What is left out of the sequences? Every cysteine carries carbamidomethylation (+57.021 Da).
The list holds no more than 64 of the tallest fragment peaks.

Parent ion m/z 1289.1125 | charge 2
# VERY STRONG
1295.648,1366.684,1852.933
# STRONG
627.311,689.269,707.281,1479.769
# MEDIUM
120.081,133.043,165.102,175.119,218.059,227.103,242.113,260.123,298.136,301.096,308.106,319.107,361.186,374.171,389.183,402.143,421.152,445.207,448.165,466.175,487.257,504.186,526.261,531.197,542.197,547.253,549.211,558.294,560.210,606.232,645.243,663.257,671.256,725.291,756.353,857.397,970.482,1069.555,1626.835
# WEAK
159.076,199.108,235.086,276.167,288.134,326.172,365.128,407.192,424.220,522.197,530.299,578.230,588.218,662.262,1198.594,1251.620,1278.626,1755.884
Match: TGTFCGTPEFLAPEVLTETSYTR
P(correct): 99%
Modified residues: only the fixed ones
Precursor neutral mass: 2576.210 Da
Order not shown by the fragments: T1-G2, C5-T7, S20-Y21
Ion assignments: {"175.119": "y1", "276.167": "y2", "526.261": "y4", "627.311": "y5", "756.353": "y6", "857.397": "y7", "970.482": "y8", "1069.555": "y9", "1198.594": "y10", "1295.648": "y11", "1366.684": "y12", "1479.769": "y13", "1626.835": "y14", "1755.884": "y15", "1852.933": "y16", "159.076": "b2", "260.123": "b3", "407.192": "b4", "725.291": "b7", "1278.626": "y11-NH3", "242.113": "b3-H2O", "389.183": "b4-H2O", "549.211": "b5-H2O", "606.232": "b6-H2O", "707.281": "b7-H2O", "199.108": "internal-TP", "218.059": "internal-CG", "227.103": "internal-PE", "301.096": "internal-CGT-H2O", "308.106": "internal-FC", "319.107": "internal-CGT", "326.172": "internal-PEV", "365.128": "internal-FCG", "374.171": "internal-PEF", "466.175": "internal-GTFC", "487.257": "internal-PEFL", "558.294": "internal-PEFLA", "120.081": "immonium F", "133.043": "immonium C(cam)"}

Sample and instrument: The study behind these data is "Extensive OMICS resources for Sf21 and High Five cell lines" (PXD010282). The study's record names Spodoptera frugiperda and Trichoplusia ni. Conditions of this sample: strain: Sf21; material: cells; extract: tryptic peptides, high pH reversed-phase prefractionated; method: MaxQuant Andromeda peak list, HCD FTMS. Cleavage enzyme: trypsin. Multiply charged fragments may be listed at their singly charged m/z, since the data were charge-deconvoluted.